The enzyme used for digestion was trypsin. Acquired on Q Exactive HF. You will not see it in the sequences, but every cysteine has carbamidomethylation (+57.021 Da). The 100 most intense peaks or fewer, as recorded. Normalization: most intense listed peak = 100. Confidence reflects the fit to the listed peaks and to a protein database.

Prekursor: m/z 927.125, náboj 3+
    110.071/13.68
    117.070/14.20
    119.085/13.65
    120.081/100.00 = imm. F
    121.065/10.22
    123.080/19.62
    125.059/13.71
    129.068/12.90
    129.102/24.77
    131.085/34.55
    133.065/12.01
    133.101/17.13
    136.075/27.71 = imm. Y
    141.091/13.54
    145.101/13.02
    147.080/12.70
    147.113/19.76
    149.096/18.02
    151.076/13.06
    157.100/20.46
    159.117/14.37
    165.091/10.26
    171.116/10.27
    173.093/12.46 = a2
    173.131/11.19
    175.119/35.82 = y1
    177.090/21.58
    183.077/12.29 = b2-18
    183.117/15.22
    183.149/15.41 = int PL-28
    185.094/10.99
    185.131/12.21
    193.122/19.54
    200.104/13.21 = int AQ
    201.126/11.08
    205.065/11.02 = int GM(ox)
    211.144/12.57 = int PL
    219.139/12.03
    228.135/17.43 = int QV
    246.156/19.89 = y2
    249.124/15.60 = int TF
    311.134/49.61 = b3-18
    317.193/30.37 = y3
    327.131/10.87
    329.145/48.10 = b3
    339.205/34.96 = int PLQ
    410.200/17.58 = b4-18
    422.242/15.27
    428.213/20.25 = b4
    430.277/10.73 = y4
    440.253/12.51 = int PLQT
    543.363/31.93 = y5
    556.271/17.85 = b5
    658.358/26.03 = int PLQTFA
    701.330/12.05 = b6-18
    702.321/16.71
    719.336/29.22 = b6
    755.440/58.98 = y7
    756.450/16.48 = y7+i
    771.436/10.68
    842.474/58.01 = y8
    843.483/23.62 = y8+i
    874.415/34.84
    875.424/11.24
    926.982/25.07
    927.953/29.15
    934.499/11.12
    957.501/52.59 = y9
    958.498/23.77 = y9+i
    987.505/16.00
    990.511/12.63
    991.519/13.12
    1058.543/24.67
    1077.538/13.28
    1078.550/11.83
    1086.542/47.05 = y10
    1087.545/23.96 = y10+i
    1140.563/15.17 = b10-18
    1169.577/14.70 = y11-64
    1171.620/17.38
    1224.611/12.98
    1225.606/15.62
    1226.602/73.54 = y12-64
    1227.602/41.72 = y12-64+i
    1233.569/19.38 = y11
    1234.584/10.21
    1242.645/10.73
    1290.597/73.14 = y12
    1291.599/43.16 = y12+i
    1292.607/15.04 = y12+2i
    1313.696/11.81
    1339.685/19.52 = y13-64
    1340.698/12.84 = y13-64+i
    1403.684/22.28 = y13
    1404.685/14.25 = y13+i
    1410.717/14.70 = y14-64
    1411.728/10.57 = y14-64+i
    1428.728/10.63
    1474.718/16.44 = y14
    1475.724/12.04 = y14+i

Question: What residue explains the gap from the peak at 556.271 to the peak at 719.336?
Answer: They sit 163.065 apart, and that matches tyrosine (Y) (residue mass 163.063).

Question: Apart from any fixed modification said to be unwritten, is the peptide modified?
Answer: Yes, report oxidation on M15.

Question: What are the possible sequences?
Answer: EAQVQYPLQTFAIGM(ox)EDSPDLLAAR
Reliability: 99%